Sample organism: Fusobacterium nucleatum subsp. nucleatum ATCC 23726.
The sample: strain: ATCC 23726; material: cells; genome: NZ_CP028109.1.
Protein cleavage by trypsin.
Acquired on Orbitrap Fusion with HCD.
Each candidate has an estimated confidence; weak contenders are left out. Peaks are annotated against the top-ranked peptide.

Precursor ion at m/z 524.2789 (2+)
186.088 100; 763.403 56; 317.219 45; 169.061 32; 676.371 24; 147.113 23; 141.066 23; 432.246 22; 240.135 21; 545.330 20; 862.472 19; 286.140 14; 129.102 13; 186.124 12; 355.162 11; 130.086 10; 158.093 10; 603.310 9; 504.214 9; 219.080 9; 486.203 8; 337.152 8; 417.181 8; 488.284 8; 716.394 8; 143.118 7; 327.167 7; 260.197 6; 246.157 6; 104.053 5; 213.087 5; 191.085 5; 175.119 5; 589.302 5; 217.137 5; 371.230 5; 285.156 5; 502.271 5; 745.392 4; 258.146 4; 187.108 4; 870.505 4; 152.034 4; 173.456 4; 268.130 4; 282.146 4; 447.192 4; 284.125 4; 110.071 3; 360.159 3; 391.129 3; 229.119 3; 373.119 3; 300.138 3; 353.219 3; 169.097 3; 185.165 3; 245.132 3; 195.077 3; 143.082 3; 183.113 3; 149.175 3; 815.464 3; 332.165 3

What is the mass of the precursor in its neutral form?
1046.543 Da, from (m/z − 1.00728) × 2.

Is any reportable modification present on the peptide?
The answer is no.

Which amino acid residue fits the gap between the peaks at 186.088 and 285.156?
A gap of 99.068 fits valine (V), residue mass 99.068.

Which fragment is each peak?
147.113: y1 +K; 260.197: y2 +I; 317.219: y3 +G; 432.246: y4 +D; 545.330: y5 +L; 676.371: y6 +M; 763.403: y7 +S; 862.472: y8 +V; 186.088: b2 +AN; 285.156: b3 +V; 129.102: y1-H2O; 130.086: y1-NH3; 745.392: y7-H2O; 169.061: b2-NH3; 268.130: b3-NH3; 355.162: b4-NH3; 486.203: b5-NH3; 158.093: a2; 169.097: int(VS-H2O); 187.108: int(VS); 191.085: int(SM-CO); 217.137: int(ML-CO); 219.080: int(SM); 229.119: int(LD); 245.132: int(ML); 286.140: int(LDG); 332.165: int(SML); 360.159: int(MLD); 417.181: int(MLDG); 447.192: int(SMLD); 104.053: imm M

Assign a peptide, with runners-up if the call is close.
ANVSMLDGIK (confidence 99%)

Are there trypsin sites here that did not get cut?
None were missed.

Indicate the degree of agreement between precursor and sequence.
The computed m/z is 524.2788; the error is therefore +0.2 ppm.

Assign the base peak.
That peak, m/z 186.088, is b2: the first 2 residues (AN), charge 1+.

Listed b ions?
b2 and b3.